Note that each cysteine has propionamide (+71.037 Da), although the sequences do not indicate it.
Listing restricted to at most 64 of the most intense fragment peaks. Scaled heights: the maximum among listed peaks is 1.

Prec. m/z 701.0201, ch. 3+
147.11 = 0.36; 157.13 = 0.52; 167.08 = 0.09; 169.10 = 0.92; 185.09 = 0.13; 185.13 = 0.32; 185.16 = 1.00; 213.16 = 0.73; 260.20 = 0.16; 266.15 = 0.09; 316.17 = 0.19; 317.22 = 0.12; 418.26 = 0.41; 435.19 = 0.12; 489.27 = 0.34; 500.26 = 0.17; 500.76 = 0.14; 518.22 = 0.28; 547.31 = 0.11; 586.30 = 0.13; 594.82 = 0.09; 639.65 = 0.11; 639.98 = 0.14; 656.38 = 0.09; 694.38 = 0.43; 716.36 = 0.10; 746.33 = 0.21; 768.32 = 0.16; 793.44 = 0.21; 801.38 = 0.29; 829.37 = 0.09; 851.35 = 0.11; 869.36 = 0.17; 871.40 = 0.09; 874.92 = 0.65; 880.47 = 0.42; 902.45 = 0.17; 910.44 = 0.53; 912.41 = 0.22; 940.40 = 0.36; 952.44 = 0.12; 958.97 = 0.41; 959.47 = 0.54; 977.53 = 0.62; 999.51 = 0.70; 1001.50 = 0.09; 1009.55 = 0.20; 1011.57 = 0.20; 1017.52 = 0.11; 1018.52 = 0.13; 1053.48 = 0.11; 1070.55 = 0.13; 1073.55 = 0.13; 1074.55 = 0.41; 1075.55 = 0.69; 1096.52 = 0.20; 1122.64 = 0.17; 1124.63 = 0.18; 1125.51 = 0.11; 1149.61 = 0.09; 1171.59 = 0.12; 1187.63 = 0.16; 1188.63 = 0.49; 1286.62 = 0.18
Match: unknown

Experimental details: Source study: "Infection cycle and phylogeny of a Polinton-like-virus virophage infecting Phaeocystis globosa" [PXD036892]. Sample conditions: method: Q Exactive HF. Proteolysis: trypsin. Frag. method: HCD.